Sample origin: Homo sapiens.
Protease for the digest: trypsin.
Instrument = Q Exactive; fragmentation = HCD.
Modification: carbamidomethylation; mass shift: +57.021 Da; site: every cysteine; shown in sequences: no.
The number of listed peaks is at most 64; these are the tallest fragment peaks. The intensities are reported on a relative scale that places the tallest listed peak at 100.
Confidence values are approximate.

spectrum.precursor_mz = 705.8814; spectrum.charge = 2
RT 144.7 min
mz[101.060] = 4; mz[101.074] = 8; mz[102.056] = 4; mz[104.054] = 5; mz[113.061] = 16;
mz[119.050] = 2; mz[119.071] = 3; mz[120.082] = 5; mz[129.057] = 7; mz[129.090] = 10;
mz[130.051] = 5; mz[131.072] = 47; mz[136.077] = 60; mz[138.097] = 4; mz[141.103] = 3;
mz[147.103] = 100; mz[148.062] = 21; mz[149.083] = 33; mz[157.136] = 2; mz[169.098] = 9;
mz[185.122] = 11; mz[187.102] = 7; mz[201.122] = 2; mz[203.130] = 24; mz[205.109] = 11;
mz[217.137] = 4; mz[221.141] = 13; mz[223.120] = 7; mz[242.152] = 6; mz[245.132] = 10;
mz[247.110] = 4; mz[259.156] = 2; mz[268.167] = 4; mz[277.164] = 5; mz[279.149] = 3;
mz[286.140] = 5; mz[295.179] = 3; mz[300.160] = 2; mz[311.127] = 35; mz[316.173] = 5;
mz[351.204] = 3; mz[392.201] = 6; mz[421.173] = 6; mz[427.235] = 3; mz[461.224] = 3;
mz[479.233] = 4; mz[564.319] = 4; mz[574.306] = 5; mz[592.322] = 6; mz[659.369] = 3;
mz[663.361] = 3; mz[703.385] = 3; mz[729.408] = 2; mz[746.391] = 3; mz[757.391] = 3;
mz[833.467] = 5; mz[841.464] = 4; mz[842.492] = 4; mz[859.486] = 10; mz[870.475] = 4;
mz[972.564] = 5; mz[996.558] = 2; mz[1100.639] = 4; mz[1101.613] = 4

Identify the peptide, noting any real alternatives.
APVPFFSLLQYE
P(correct): 0.99

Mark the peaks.
E immonium = 102.056; F immonium = 120.082; y(1)-H2O = 130.051; Y immonium = 136.077; a(2) = 141.103; y(1) = 148.062; b(2) = 169.098; b(3) = 268.167; y(2) = 311.127; internal PFF = 392.201; y(3)-H2O = 421.173; internal PFFS = 479.233; internal PFFSL = 592.322; b(6) = 659.369; b(7) = 746.391; b(8)-H2O = 841.464; b(8) = 859.486; b(9) = 972.564; b(10) = 1100.639

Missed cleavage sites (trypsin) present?
Missed sites: 0.